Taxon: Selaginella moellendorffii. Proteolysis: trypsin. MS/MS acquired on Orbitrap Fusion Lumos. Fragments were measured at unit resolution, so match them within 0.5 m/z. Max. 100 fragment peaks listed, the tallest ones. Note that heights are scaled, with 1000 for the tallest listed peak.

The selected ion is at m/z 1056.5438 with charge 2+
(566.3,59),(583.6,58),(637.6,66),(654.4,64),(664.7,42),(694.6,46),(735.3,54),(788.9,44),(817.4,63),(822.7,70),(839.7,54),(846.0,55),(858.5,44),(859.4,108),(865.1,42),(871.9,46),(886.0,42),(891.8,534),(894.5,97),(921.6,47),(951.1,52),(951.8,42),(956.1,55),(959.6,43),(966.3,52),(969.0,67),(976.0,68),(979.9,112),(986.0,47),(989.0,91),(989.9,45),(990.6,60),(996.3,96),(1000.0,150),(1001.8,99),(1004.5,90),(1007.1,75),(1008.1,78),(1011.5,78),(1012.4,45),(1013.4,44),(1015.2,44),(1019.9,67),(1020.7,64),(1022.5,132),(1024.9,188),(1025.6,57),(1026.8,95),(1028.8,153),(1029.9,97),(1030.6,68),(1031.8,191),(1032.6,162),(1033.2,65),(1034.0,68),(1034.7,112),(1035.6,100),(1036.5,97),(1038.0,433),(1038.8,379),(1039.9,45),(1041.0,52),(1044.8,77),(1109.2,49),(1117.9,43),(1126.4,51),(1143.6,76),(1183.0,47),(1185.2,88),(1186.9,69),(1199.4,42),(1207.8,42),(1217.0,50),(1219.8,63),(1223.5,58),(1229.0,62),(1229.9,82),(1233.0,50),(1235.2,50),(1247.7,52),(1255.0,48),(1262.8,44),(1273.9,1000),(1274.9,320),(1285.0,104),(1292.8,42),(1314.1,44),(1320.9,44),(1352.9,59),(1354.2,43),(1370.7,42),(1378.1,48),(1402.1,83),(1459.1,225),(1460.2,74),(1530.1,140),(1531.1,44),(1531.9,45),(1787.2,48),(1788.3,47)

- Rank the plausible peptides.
  NPNAWAGKPAAIVSAGGGFGGGR 99%

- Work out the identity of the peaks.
  664.7: y(8)
921.6: y(11)
1034.7: y(12)
1273.9: y(15)
1402.1: y(16)
1459.1: y(17)
1530.1: y(18)
1787.2: y(20)
1000.0: y(22)(2+)
583.6: b(5)
654.4: b(6)
839.7: b(8)
1378.1: b(14)
566.3: b(5)-17
694.6: b(7)-17
990.6: b(10)-17
979.9: a(10)
1274.9: y(15) 13C
1460.2: y(17) 13C
1531.1: y(18) 13C
1788.3: y(20) 13C

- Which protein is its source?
  NAD(P)H dehydrogenase (quinone) (SELMODRAFT_113686, D8SCD5), residues 104 to 126 (shared; other genes: 1).

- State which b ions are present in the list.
  b5, b6, b8 and b14.

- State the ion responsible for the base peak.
  The peak at m/z 1273.9 belongs to y(15), i.e. the last 15 residues (PAAIVSAGGGFGGGR), charge 1+.